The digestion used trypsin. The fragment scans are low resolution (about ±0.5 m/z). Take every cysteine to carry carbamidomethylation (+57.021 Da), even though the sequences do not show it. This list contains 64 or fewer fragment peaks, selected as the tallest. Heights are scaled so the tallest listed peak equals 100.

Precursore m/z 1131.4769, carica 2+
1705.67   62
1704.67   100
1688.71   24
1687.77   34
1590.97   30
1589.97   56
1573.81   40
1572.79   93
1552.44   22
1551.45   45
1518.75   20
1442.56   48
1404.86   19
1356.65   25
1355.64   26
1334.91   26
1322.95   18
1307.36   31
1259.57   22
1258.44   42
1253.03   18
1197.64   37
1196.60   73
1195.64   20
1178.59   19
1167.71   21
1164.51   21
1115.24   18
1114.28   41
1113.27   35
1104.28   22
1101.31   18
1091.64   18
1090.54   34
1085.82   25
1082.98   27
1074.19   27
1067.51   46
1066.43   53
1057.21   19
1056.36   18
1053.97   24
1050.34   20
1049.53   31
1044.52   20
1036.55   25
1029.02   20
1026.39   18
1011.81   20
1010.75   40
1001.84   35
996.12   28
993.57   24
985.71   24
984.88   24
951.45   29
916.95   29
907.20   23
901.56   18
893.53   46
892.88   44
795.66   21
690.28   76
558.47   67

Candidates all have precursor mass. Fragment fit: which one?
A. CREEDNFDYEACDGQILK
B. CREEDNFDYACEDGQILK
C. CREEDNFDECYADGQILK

The answer is C. In terms of matched b and y ions, the counts are 11 for A, 11 for B and 15 for C.

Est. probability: 99%
Fragment assignments:
558.47  y(5)
690.28  b(5)
951.45  b(7)
1066.43  b(8)
1178.59  y(10)-H2O
1196.60  y(10)
1197.64  y(10) 13C
1355.64  b(10)
1356.65  b(10) 13C
1572.79  y(13)
1573.81  y(13) 13C
1687.77  y(14)
1688.71  y(14) 13C
1704.67  b(13)
1705.67  b(13) 13C